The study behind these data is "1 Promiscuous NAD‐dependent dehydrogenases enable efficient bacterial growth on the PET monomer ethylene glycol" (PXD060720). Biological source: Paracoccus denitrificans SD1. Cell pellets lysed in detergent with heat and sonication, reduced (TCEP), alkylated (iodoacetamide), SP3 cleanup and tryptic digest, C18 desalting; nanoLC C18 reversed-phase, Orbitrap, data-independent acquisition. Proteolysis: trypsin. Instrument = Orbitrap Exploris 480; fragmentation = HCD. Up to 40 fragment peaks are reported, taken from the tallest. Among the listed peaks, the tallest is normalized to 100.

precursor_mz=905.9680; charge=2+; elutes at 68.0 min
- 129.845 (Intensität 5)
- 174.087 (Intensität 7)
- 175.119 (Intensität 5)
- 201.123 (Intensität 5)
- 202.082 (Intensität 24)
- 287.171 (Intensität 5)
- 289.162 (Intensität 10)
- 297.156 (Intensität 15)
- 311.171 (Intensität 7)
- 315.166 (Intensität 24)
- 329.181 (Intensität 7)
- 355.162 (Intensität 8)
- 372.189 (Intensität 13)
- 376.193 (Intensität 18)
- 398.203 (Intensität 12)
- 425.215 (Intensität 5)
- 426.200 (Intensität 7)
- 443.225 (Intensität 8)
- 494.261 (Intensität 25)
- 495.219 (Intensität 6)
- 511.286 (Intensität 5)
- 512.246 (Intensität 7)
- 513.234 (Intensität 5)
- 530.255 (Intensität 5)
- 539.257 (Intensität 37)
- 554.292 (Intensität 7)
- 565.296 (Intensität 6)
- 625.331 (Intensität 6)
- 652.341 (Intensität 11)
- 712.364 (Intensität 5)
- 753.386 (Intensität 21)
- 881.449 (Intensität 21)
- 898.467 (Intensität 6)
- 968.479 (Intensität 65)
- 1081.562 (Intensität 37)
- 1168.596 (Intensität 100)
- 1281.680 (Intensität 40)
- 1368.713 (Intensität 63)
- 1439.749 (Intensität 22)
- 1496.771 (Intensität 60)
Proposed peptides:
1. NSLGASLSLSQTIYSGGR: 99%
Monoisotopic mass: 1809.9221 Da; Precursor error: -0.4 ppm; Matched intensity: 90%; Bond coverage: 15 of 17; Source protein: Type I secretion outer membrane protein, TolC family (Pden_2727, A1B5L7); Protein positions: 293-310; Neutral mass: 1809.921 Da; Stretches of unproven order: N1-S2
Identified fragments: a2 174.087 | y1 175.119 | int(SL) 201.123 | b2 202.082 | a3 287.171 | y3 289.162 | b3-18 297.156 | int(LSQ-18) 311.171 | b3 315.166 | int(LSQ) 329.181 | b4-17 355.162 | b4 372.189 | y4 376.193 | b5-18 425.215 | b5-17 426.200 | b5 443.225 | b6-18 512.246 | b6-17 513.234 | b6 530.255 | y5 539.257 | b7-18 625.331 | y6 652.341 | b8-18 712.364 | y7 753.386 | y8 881.449 | y9 968.479 | y10 1081.562 | y11 1168.596 | y12 1281.680 | y13 1368.713 | y14 1439.749 | y15 1496.771